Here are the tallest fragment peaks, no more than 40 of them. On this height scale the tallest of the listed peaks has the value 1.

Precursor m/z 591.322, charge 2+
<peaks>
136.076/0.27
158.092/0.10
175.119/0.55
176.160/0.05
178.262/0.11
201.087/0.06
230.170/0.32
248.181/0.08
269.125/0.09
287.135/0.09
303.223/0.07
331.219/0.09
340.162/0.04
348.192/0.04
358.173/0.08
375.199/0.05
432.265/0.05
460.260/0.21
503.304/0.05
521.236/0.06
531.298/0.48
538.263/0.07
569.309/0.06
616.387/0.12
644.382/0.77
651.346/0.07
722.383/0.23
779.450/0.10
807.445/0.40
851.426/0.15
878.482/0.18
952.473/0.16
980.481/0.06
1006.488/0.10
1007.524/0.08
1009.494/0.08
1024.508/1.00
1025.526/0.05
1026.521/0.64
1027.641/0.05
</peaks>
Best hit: [+229.1629]-TEALYAER (high, 99%)
Elemental formula: C49[13C]4H85N12[15N]O17 | Matched intensity: 65% | Backbone bonds with an ion: 7 of 7 | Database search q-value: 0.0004 | Stretches of unproven order: none
Assignments: 175.119 = y1; 375.199 = y3; 538.263 = y4; 651.346 = y5; 722.383 = y6; 851.426 = y7; 331.219 = b1; 460.260 = b2; 531.298 = b3; 644.382 = b4; 807.445 = b5; 878.482 = b6; 1007.524 = b7; 158.092 = y1-NH3; 287.135 = y2-NH3; 358.173 = y3-NH3; 521.236 = y4-NH3; 303.223 = a1; 432.265 = a2; 503.304 = a3; 616.387 = a4; 779.450 = a5; 201.087 = internal EA; 348.192 = internal ALY; 136.076 = immonium Y; 230.170 = intact tag

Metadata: The sample was sourced from Cricetulus griseus. Conditions of this sample: tmt channels: CHO-K1-IgG cells, CHL-YN-IgG cells, lung tissue (triplicates); fraction: 23. Proteolysis: trypsin. Fragmentation by HCD; spectra measured on Orbitrap Fusion Lumos.